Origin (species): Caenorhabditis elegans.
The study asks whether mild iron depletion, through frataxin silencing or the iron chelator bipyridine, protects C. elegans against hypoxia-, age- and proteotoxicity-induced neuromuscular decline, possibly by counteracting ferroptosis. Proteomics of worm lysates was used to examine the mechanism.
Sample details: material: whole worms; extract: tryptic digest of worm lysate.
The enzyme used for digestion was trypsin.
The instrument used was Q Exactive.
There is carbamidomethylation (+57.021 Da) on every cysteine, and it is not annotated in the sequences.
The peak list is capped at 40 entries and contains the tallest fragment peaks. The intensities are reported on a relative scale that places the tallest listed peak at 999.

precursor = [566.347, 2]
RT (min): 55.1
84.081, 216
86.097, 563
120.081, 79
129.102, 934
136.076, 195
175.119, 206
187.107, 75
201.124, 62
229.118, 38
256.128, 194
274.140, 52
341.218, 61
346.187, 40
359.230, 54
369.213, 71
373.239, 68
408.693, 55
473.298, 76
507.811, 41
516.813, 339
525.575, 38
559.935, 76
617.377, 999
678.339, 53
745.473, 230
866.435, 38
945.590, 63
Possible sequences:
1) VSSLKPVFVR (0.99)
Chemical formula: C53H90N14O13; Calculated monoisotopic mass: 1130.6812 Da; Share of listed intensity explained: 68%; Bond coverage: 6 of 9; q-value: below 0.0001; Protein's organism: Caenorhabditis elegans; Observed mass: 1130.679 Da
Assignments:
617.377: y5
86.097: immonium L/I
516.813: y9 2+
745.473: y6
84.081: immonium K-NH3
175.119: y1
256.128: b3-H2O
120.081: immonium F
473.298: y8 2+
187.107: b2
369.213: b4-H2O
373.239: y6 2+
945.590: y8
201.124: internal SL
274.140: b3
507.811: y9-H2O 2+